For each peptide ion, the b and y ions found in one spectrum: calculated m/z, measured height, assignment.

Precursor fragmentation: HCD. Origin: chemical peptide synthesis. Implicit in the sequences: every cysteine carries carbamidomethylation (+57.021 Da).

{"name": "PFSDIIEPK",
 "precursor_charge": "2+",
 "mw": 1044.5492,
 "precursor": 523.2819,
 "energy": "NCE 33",
 "peaks": [[147.113, 110, "y1"], [244.166, 999, "y2"], [245.128, 310, "b2"], [332.160, 70, "b3"], [373.208, 90, "y3"], [447.187, 240, "b4"], [486.292, 80, "y4"], [560.271, 130, "b5"], [599.376, 110, "y5"], [673.356, 50, "b6"], [714.403, 80, "y6"], [801.435, 579, "y7"], [948.504, 360, "y8"]]}

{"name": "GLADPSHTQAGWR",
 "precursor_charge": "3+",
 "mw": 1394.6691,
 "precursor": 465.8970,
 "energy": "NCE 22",
 "peaks": [[171.113, 160, "b2"], [242.150, 40, "b3"], [357.177, 30, "b4"], [428.215, 20, "y7++"], [471.731, 10, "y8++"], [489.257, 10, "y4"], [520.257, 480, "y9++"], [577.771, 260, "y10++"], [613.289, 999, "y11++"], [718.363, 20, "y6"]]}

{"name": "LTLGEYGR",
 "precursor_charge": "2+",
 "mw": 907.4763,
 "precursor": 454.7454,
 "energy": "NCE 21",
 "peaks": [[215.139, 480, "b2"], [232.140, 20, "y2"], [347.680, 210, "y6++"], [385.245, 20, "b4"], [395.204, 80, "y3"], [398.203, 70, "y7++"], [514.287, 10, "b5"], [524.246, 80, "y4"], [581.268, 609, "y5"], [694.352, 999, "y6"], [795.400, 210, "y7"]]}

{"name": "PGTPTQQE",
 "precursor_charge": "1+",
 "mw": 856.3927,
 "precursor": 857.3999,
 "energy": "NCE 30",
 "peaks": [[256.129, 160, "b3"], [276.119, 60, "y2"], [404.178, 120, "y3"], [454.230, 100, "b5"], [582.288, 160, "b6"], [602.278, 999, "y5"], [703.326, 80, "y6"], [710.347, 210, "b7"]]}

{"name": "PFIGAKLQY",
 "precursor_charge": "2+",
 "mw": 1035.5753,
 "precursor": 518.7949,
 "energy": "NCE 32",
 "peaks": [[182.081, 579, "y1"], [245.128, 999, "b2"], [307.687, 20, "b6++"], [310.140, 50, "y2"], [358.213, 110, "b3"], [396.734, 20, "y7++"], [415.234, 40, "b4"], [423.224, 40, "y3"], [428.258, 70, "b8++"], [486.271, 90, "b5"], [551.319, 150, "y4"], [614.366, 70, "b6"], [622.356, 70, "y5"], [679.377, 579, "y6"], [727.450, 40, "b7"], [792.461, 609, "y7"], [855.509, 110, "b8"], [939.530, 280, "y8"]]}

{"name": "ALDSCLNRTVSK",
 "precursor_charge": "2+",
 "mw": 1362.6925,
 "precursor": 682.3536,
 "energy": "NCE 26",
 "peaks": [[147.113, 180, "y1"], [185.128, 130, "b2"], [234.145, 629, "y2"], [300.155, 90, "b3"], [333.213, 40, "y3"], [387.187, 70, "b4"], [434.261, 30, "y4"], [516.251, 80, "b9++"], [532.779, 999, "y9++"], [547.218, 40, "b5"], [565.785, 30, "b10++"], [590.293, 519, "y10++"], [609.301, 40, "b11++"], [646.835, 150, "y11++"], [704.405, 160, "y6"], [817.489, 150, "y7"], [930.446, 90, "b8"], [977.520, 130, "y8"], [1031.494, 120, "b9"], [1064.552, 140, "y9"], [1130.562, 629, "b10"], [1179.579, 270, "y10"], [1217.594, 190, "b11"]]}

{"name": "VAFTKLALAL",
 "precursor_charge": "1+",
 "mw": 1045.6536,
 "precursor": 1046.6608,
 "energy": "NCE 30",
 "peaks": [[171.113, 90, "b2"], [318.181, 220, "b3"], [419.229, 380, "b4"], [547.324, 230, "b5"], [628.439, 100, "y6"], [660.408, 809, "b6"], [729.487, 50, "y7"], [731.445, 999, "b7"], [844.529, 579, "b8"], [876.555, 30, "y8"], [915.566, 390, "b9"]]}

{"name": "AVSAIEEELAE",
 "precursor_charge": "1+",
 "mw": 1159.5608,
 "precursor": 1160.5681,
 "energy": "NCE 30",
 "peaks": [[171.113, 182, "b2"], [258.145, 232, "b3"], [329.182, 999, "b4"], [442.266, 565, "b5"], [571.309, 343, "b6"], [700.351, 383, "b7"], [829.394, 706, "b8"], [942.478, 131, "b9"]]}

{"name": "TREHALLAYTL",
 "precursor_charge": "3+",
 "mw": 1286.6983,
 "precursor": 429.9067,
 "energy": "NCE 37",
 "peaks": [[132.102, 619, "y1"], [233.150, 150, "y2"], [258.156, 20, "b2"], [262.632, 380, "b4++"], [298.151, 999, "b5++"], [354.693, 969, "b6++"], [387.199, 40, "b3"], [411.235, 350, "b7++"], [446.754, 120, "b8++"], [524.258, 330, "b4"], [528.285, 40, "b9++"], [595.295, 709, "b5"], [708.379, 629, "b6"], [821.463, 220, "b7"], [892.500, 340, "b8"]]}

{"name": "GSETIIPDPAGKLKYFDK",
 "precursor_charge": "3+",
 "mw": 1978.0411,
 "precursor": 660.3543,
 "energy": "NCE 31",
 "peaks": [[145.061, 90, "b2"], [147.113, 120, "y1"], [262.140, 80, "y2"], [274.103, 50, "b3"], [375.151, 140, "b4"], [409.208, 50, "y3"], [488.235, 60, "b5"], [499.787, 20, "y8++"], [535.306, 20, "y9++"], [572.271, 60, "y4"], [583.832, 999, "y10++"], [601.319, 20, "b6"], [641.346, 100, "y11++"], [689.872, 989, "y12++"], [700.366, 40, "y5"], [746.414, 500, "y13++"], [802.956, 60, "y14++"], [853.480, 70, "y15++"], [918.001, 20, "y16++"], [941.545, 10, "y7"], [998.567, 60, "y8"], [1069.604, 30, "y9"], [1166.657, 160, "y10"], [1281.684, 40, "y11"], [1378.737, 110, "y12"]]}

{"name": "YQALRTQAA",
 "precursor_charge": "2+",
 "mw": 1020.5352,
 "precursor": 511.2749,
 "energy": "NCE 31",
 "peaks": [[161.092, 50, "y2"], [292.129, 310, "b2"], [363.166, 80, "b3"], [431.233, 30, "b7++"], [466.751, 20, "b8++"], [546.299, 80, "y5"], [632.352, 20, "b5"], [659.383, 150, "y6"], [730.421, 999, "y7"], [733.399, 20, "b6"], [858.479, 110, "y8"], [861.458, 50, "b7"]]}

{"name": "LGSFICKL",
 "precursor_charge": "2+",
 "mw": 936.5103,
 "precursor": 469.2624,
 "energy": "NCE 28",
 "peaks": [[132.102, 819, "y1"], [171.113, 579, "b2"], [258.145, 200, "b3"], [260.197, 370, "y2"], [403.715, 170, "b7++"], [405.213, 150, "b4"], [420.228, 450, "y3"], [533.312, 599, "y4"], [680.380, 290, "y5"], [767.412, 539, "y6"], [806.423, 270, "b7"], [824.433, 999, "y7"]]}

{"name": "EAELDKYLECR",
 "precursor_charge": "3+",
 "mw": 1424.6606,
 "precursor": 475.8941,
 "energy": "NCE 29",
 "peaks": [[175.119, 110, "y1"], [201.087, 100, "b2"], [289.142, 40, "y4++"], [330.130, 20, "b3"], [335.150, 500, "y2"], [370.673, 30, "y5++"], [425.203, 50, "b7++"], [434.721, 360, "y6++"], [464.192, 999, "y3"], [492.234, 699, "y7++"], [548.776, 659, "y8++"], [577.276, 739, "y4"], [613.298, 450, "y9++"], [648.816, 130, "y10++"], [740.340, 739, "y5"], [868.435, 80, "y6"], [983.461, 90, "y7"]]}

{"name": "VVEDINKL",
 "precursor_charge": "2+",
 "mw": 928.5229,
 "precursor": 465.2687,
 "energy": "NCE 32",
 "peaks": [[132.102, 390, "y1"], [260.197, 457, "y2"], [328.187, 85, "b3"], [374.240, 559, "y3"], [443.214, 34, "b4"], [487.324, 390, "y4"], [602.351, 999, "y5"]]}